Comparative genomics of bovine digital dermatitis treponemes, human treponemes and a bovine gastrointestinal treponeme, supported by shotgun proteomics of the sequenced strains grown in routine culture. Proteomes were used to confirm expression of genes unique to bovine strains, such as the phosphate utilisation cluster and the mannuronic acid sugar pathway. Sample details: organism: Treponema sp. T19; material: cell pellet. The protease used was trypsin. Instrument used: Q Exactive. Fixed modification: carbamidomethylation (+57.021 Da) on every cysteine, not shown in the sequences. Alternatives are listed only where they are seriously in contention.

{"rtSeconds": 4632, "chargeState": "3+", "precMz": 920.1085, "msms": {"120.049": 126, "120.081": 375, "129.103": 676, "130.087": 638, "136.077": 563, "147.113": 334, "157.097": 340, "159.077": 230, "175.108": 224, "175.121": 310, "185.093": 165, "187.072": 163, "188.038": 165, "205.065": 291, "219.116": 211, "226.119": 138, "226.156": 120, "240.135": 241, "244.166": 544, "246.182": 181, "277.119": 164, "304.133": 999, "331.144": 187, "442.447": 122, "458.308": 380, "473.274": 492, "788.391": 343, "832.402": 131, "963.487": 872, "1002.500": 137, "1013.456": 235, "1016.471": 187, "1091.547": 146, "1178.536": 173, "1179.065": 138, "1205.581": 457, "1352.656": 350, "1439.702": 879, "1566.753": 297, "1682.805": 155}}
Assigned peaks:
175.121	y1
458.308	y4
963.487	y8
1091.547	y9
1205.581	y10
1352.656	y11
1439.702	y12
1682.805	y14
157.097	b2
304.133	b3
788.391	y6-NH3
240.135	b3-CH4SO
129.103	a2
159.077	int. GT
187.072	int. DA
205.065	int. GM[+15.9949]
120.081	imm. F
Peptide call: VGM[+15.9949]VTDAGTIDDKSFNQGTW[+31.9898]EGIIR
Probability: 40%
Lower-ranked matches: none of these - 60%
Precursor neutral mass: 2757.304 Da